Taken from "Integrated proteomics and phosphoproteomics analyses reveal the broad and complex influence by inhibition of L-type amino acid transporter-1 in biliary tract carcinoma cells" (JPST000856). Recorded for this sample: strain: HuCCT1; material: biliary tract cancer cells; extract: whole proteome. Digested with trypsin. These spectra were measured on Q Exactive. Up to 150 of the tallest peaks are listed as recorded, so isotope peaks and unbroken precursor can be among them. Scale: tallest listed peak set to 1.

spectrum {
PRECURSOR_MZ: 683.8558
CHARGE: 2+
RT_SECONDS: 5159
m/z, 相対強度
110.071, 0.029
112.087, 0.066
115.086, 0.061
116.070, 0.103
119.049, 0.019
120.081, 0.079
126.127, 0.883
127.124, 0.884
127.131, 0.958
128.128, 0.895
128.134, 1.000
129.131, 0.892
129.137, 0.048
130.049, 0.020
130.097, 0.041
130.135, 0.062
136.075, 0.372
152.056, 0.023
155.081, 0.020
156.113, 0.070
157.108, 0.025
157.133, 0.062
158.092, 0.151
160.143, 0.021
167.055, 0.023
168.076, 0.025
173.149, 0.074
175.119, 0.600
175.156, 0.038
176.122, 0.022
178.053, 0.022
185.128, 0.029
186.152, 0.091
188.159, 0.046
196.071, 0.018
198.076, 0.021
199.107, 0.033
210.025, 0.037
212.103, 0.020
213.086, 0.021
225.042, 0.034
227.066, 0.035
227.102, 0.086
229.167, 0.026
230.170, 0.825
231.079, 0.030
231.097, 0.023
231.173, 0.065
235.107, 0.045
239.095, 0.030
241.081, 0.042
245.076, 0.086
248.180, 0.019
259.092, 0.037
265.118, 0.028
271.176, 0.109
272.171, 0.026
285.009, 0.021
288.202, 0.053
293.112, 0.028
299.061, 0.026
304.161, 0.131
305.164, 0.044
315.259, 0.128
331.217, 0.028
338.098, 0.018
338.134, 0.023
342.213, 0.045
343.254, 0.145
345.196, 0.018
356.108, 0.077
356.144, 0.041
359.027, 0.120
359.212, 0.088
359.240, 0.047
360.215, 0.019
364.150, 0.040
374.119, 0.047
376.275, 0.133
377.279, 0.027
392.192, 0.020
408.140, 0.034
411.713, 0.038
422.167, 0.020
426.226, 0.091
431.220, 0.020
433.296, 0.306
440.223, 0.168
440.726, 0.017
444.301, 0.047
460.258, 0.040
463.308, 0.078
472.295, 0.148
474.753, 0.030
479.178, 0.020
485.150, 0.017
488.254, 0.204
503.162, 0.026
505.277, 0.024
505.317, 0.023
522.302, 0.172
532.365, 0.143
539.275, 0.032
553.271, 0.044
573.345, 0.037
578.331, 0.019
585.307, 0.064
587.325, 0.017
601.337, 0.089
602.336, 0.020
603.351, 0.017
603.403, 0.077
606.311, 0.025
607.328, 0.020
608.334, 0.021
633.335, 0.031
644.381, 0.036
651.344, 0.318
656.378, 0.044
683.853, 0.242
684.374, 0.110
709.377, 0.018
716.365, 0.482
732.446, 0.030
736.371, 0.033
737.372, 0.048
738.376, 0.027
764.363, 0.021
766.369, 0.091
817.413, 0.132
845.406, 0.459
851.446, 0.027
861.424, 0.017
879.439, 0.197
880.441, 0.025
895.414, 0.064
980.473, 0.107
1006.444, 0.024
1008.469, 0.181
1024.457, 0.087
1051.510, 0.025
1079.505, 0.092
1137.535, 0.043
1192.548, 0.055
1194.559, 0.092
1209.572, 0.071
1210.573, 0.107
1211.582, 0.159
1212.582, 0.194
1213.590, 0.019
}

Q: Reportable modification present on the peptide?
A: Yes; a TMT 6/10/11-plex tag on the N-terminus and deamidation on Q3.

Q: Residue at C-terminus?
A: Arginine [R].

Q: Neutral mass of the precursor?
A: A neutral mass of 1365.697 Da follows from (m/z − 1.00728) × 2.

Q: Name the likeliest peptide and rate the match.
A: [+229.1629]-LEQ[+0.9840]DEYALR
Est. probability: 0.99

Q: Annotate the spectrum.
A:
- 112.087: immonium R-NH3
- 126.127: tag reporter
- 127.124: tag reporter
- 127.131: tag reporter
- 128.128: tag reporter
- 128.134: tag reporter
- 129.131: tag reporter
- 129.137: tag reporter
- 130.135: tag reporter
- 136.075: immonium Y
- 157.108: y1-H2O
- 157.133: internal AL-CO
- 158.092: y1-NH3
- 175.119: y1
- 176.122: y1 iso1
- 185.128: internal AL
- 230.170: intact tag
- 231.097: internal EQ[+0.9840]-CO
- 231.173: intact tag iso1
- 235.107: internal YA
- 241.081: internal EQ[+0.9840]-H2O
- 245.076: internal Q[+0.9840]D
- 259.092: internal EQ[+0.9840]
- 265.118: internal EY-CO
- 271.176: y2-NH3
- 288.202: y2
- 293.112: internal EY
- 315.259: a1
- 342.213: y3-NH3
- 343.254: b1
- 356.108: internal EQ[+0.9840]D-H2O
- 359.240: y3
- 364.150: internal EYA
- 374.119: internal EQ[+0.9840]D
- 408.140: internal DEY
- 444.301: a2
- 472.295: b2
- 479.178: internal DEYA
- 503.162: internal EQ[+0.9840]DE
- 505.277: y4-NH3
- 522.302: y4
- 573.345: a3
- 601.337: b3
- 602.336: b3 iso1
- 633.335: y5-H2O
- 651.344: y5
- 683.853: p++
- 716.365: b4
- 766.369: y6
- 817.413: a5
- 845.406: b5
- 895.414: y7
- 980.473: a6
- 1006.444: y8-H2O
- 1008.469: b6
- 1024.457: y8
- 1051.510: a7
- 1079.505: b7